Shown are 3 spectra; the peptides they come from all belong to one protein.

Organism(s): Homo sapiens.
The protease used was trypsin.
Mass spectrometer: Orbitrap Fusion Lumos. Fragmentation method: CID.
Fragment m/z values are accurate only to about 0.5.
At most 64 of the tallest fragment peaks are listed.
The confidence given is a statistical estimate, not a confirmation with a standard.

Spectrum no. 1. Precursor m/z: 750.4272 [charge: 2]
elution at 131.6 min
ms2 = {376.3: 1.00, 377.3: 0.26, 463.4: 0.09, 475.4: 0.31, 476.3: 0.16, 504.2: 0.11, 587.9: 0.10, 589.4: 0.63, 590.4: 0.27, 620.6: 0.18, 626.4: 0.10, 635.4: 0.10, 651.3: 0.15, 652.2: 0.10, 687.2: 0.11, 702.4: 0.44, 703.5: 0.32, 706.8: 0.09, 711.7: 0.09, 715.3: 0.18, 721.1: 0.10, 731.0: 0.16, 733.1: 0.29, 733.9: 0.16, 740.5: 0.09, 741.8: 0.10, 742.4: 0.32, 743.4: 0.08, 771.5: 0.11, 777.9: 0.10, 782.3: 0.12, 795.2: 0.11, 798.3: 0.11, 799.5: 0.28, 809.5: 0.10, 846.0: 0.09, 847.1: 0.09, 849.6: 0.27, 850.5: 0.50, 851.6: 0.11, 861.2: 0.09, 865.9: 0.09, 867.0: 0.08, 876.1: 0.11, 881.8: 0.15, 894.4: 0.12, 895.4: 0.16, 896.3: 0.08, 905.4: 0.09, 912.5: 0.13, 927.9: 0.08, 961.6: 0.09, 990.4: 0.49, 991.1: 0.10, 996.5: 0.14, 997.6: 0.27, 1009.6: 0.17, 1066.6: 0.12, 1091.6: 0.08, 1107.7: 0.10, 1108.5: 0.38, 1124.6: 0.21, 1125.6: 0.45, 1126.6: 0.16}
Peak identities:
mz,ion
376.3,y1
475.4,y2
589.4,y3
702.4,y4
849.6,y5
996.5,y6
1125.6,y7
620.6,y8^2+
504.2,b4
651.3,b5
798.3,b6
1124.6,b9
894.4,b7-NH3
742.4,precursor-NH3^2+
377.3,y1 13C
590.4,y3 13C
1126.6,y7 13C
Sequence: FLNEFFLNVK[TMT6plex] (0.99)

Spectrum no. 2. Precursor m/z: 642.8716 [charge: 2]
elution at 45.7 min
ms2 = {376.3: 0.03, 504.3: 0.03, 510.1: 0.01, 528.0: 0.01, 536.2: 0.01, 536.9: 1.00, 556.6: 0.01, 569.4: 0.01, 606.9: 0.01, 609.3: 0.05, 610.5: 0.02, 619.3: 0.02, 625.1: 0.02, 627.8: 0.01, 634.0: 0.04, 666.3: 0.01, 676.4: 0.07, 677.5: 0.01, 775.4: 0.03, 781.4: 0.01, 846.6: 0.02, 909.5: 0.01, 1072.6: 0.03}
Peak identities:
mz,ion
376.3,y1
504.3,y2
619.3,y3
676.4,y4
775.4,y5
1072.6,y8
536.9,y8^2+
609.3,b6
666.3,b7
781.4,b8
909.5,b9
634.0,precursor-H2O^2+
610.5,b6 13C
677.5,y4 13C
Sequence: LVPEAVGDQK[TMT6plex] (0.99)

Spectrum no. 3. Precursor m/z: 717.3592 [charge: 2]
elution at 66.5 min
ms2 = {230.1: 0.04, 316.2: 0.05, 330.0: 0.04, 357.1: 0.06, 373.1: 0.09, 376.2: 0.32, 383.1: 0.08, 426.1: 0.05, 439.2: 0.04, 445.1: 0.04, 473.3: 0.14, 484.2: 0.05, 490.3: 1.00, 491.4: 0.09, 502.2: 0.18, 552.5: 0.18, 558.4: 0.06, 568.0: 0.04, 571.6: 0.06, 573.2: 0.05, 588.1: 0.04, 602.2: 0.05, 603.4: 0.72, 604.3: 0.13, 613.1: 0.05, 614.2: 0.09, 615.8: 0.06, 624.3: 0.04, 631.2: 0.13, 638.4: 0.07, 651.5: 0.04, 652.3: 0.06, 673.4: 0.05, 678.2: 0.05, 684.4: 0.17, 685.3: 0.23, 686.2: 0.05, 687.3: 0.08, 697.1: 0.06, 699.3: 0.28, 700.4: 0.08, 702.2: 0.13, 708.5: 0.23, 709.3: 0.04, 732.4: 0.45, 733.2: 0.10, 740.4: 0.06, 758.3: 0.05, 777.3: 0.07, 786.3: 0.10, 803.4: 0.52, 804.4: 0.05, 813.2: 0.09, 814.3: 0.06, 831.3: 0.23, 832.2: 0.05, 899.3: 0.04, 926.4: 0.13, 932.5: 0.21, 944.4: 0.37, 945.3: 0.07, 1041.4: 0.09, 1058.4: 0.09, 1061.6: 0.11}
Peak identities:
mz,ion
376.2,y1
490.3,y2
603.4,y3
732.4,y4
803.4,y5
932.5,y6
1061.6,y7
624.3,y9^2+
373.1,b3
502.2,b4
631.2,b5
702.2,b6
831.3,b7
944.4,b8
1058.4,b9
473.3,y2-NH3
786.3,y5-NH3
484.2,b4-H2O
613.1,b5-H2O
813.2,b7-H2O
926.4,b8-H2O
1041.4,b9-NH3
708.5,precursor-H2O^2+
491.4,y2 13C
604.3,y3 13C
733.2,y4 13C
804.4,y5 13C
814.3,b7-H2O 13C
832.2,b7 13C
945.3,b8 13C
Sequence: WGEEEAELNK[TMT6plex] (0.99)

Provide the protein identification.
Cysteine--tRNA ligase, cytoplasmic (CARS1, P49589).

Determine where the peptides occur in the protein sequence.
LVPEAVGDQK (286-295), FLNEFFLNVK (458-467), WGEEEAELNK (483-492).

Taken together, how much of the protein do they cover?
The protein has 748 residues and they cover 30 of them (4%).